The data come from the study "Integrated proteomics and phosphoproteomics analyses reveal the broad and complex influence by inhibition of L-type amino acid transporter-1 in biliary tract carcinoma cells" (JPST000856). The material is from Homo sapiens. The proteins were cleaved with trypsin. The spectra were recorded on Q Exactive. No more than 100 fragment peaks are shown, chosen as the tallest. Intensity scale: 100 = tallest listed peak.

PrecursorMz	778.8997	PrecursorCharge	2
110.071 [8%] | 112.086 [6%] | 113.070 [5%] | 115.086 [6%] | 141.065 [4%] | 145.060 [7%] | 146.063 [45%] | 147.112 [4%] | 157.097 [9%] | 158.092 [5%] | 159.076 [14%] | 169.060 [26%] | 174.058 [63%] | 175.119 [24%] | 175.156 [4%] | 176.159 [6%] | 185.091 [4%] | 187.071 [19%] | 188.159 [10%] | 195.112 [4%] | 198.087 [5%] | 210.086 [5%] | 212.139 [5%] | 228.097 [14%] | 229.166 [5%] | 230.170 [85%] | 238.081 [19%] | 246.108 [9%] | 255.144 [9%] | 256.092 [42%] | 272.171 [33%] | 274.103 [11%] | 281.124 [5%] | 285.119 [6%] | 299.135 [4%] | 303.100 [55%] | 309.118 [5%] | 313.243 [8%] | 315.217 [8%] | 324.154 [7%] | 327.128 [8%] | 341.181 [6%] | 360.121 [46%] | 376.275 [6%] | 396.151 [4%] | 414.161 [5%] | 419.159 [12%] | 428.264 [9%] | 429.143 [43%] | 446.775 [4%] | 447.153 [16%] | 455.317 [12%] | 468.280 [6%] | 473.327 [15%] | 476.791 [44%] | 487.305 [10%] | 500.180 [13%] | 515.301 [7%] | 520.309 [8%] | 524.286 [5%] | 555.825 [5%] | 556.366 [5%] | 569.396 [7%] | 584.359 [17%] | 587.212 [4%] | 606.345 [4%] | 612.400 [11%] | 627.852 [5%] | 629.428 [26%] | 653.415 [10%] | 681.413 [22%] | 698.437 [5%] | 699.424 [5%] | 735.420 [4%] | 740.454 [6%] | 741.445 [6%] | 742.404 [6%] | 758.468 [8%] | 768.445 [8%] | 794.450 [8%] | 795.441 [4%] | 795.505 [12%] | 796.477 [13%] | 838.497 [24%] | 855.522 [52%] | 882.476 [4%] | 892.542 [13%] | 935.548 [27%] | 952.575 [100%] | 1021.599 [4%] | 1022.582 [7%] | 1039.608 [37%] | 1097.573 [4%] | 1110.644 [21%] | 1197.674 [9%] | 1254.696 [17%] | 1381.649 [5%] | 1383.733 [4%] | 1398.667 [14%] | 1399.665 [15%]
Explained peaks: {"y1 +R": 175.119, "y2 +P": 272.171, "y3 +K(+229.16)": 629.428, "y4 +E": 758.468, "y5 +P": 855.522, "y6 +P": 952.575, "y6++": 476.791, "y7 +S": 1039.608, "y7++": 520.309, "y8 +A": 1110.644, "y8++": 555.825, "y9 +S": 1197.674, "y10 +G": 1254.696, "y10++": 627.852, "y11 +E": 1383.733, "b1 +(+42.01)-M": 174.058, "b2 +E": 303.100, "b3 +G": 360.121, "b4 +S": 447.153, "y1-NH3": 158.092, "y2-NH3": 255.144, "y3-NH3": 612.400, "y4-H2O": 740.454, "y4-NH3": 741.445, "y5-NH3": 838.497, "y6-NH3": 935.548, "y6-NH3++": 468.280, "y7-H2O": 1021.599, "y7-NH3": 1022.582, "b4-H2O": 429.143, "b5-H2O": 500.180, "b6-H2O": 587.212, "a1": 146.063, "a4": 419.159, "int(SA-H2O)": 141.065, "int(GS)": 145.060, "int(SP-CO)": 157.097, "int(SA)": 159.076, "int(EG-H2O)": 169.060, "int(SP)": 185.091, "int(EG)": 187.071, "int(PP)": 195.112, "int(SAS-H2O)": 228.097, "int(SAS)": 246.108, "int(EGS-H2O)": 256.092, "int(EGS)": 274.103, "int(PPE)": 324.154, "int(K(+229.16)P)": 455.317, "int(EK(+229.16))": 487.305, "int(PEK(+229.16))": 584.359, "int(PPEK(+229.16))": 681.413, "immonium R-NH3": 112.086, "whole tag": 230.170}
Assignment: (+42.01)-MEGSASPPEK(+229.16)PR [secure]
Modified residues: acetylation on the N-terminus and a TMT 6/10/11-plex tag on K10
Calculated monoisotopic mass: 1555.7867 Da
Error: -1.2 ppm
Explained intensity: 77%
Bond coverage: 11 of 11
Protein: Proton-coupled folate transporter (SLC46A1, Q96NT5)
Position in protein: 1-12
Protein's organism: Homo sapiens
Measured neutral mass: 1555.785 Da
Order not shown by the fragments: none